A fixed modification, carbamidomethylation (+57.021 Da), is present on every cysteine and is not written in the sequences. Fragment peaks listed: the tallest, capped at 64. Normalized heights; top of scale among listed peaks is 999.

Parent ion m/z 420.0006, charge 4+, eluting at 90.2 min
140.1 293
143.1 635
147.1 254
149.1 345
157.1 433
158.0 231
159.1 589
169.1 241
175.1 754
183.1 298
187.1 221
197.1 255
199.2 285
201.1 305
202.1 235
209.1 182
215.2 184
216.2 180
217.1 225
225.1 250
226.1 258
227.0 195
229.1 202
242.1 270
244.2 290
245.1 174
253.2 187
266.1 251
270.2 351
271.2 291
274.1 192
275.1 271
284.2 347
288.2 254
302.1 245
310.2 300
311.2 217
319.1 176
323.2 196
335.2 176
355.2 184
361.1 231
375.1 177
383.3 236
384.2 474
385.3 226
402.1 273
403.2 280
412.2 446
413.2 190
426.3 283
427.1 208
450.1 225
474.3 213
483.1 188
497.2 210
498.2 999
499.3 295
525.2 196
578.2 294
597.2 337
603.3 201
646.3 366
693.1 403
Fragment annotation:
147.1,y1
242.1,a2 or y4 2+
253.2,b2-NH3
270.2,b2
284.2,y2
383.3,b3
412.2,y3
498.2,b4
499.3,b4 isotope
Candidate peptides:
- RLLDVLDKQLAQHK (prob. 99%)
PTMs: none
Mass error: -0.0 ppm
Explained intensity: 18%
Cleavages seen: 6 of 13
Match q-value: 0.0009
Protein match: Disulfide-bond oxidoreductase YghU (yghU, Q46845)
Taxon: Escherichia coli

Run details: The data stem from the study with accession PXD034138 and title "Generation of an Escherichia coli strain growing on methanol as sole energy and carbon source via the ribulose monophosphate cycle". Species: Escherichia coli. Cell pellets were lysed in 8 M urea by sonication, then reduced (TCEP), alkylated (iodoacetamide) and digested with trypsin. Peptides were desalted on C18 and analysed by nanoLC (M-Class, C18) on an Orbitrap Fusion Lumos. Sample conditions: material: cells. Protein cleavage by trypsin. Instrument: Orbitrap Fusion Lumos. Expect fragment mass errors of up to 0.5 m/z.